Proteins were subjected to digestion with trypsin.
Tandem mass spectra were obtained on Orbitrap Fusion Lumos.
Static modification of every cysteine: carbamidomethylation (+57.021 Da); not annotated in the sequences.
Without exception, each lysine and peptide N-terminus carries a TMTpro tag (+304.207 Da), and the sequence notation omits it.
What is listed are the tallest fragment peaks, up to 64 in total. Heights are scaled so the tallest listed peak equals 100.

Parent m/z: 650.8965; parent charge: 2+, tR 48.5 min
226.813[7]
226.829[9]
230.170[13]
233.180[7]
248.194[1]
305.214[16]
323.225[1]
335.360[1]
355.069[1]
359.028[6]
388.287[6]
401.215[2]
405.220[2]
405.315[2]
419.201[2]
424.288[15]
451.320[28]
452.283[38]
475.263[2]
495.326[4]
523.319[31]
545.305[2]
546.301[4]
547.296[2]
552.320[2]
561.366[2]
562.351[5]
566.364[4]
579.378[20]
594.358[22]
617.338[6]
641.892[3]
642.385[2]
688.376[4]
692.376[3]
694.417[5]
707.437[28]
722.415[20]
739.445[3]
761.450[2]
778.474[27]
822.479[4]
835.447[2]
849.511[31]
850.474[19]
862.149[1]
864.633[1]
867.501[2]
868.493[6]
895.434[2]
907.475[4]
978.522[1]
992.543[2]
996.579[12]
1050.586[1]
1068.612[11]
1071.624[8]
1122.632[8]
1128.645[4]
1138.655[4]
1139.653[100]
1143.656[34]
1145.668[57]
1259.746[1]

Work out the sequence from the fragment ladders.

Neutral mass 1299.778 Da (precursor m/z 650.8965, 2+).

y ions, from the C-terminus, starting at water plus a proton (19.018):
y1 451.320: +432.302 = K(+304.21)
y2 579.378: +128.058 = Q
y ion 707.437: +128.059 = tentatively Q, or A + G, order unknown
y ion 778.474: +71.037 = A
y ion 849.511: +71.037 = A
From the last y ion to the intact peptide (MH+): 451.27 = F with the terminal +304.21

The b ladder begins at 1.007 (a proton) and is read from the N-terminus:
b1 452.283: +451.276 = F with the terminal +304.21
b2 523.319: +71.036 = A
b3 594.358: +71.039 = A
b ion 722.415: +128.057 = tentatively Q, or A + G, order unknown
b ion 850.474: +128.059 = Q
Gap between the last b ion and the whole peptide (MH+, less water): 432.30 = K(+304.21)

Partial sequence: FAA<gap 128.057>QK.

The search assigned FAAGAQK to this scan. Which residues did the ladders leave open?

128.057: GA, 128.059 by calculation
The whole peptide comes to 1299.780 Da, against 1299.778 measured.

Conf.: confident, 99%
Interpreted peaks: [(451.320, "y1+"), (579.378, "y2+"), (707.437, "y4+"), (778.474, "y5+"), (849.511, "y6+"), (452.283, "b1+"), (523.319, "b2+"), (594.358, "b3+"), (722.415, "b5+"), (850.474, "b6+"), (561.366, "y2-H2O+"), (562.351, "y2-NH3+"), (761.450, "y5-NH3+"), (424.288, "a1+"), (495.326, "a2+"), (566.364, "a3+"), (694.417, "a5+"), (822.479, "a6+"), (641.892, "parent-H2O++"), (642.385, "parent-NH3++"), (305.214, "tag ion")]